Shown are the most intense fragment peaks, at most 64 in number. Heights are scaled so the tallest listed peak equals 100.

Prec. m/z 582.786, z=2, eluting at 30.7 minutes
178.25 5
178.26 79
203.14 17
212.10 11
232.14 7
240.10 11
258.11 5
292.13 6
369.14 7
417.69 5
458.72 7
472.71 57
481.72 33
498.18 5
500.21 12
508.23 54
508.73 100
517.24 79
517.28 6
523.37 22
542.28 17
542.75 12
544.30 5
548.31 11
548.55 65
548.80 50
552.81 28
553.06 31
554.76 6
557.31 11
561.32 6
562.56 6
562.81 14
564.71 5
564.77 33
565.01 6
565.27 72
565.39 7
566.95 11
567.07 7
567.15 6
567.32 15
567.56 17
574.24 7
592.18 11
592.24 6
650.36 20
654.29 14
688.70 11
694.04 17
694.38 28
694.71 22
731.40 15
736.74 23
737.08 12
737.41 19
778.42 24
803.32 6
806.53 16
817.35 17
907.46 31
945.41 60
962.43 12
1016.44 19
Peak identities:
y2 203.14
b2-H2O 240.10
b2 258.11
int. YQ 292.13
b3-H2O 369.14
b6²⁺ 417.69
b7-H2O²⁺ 472.71
b7²⁺ 481.72
b4-NH3 498.18
b8-H2O²⁺ 508.23
b8-NH3²⁺ 508.73
b8²⁺ 517.24
y5 650.36
b5-NH3 654.29
y6 778.42
b6-NH3 817.35
y7 907.46
b7-NH3 945.41
b7 962.43
b8-NH3 1016.44
Candidate sequences:
* QEEQRYQAL - near certain, 99%
Modified residues: none
Protein: Transforming acidic coiled-coil-containing protein 1 (TACC1, O75410)
Organism: Homo sapiens

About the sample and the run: Species sampled: Homo sapiens. Conditions of this sample: material: brain tumor tissue; clinical group: medulloblastoma; extract: HLA class I immunoprecipitation (W6/32). The samples were not digested with a protease. Fragment spectra were generated by CID and measured on Orbitrap Fusion Lumos.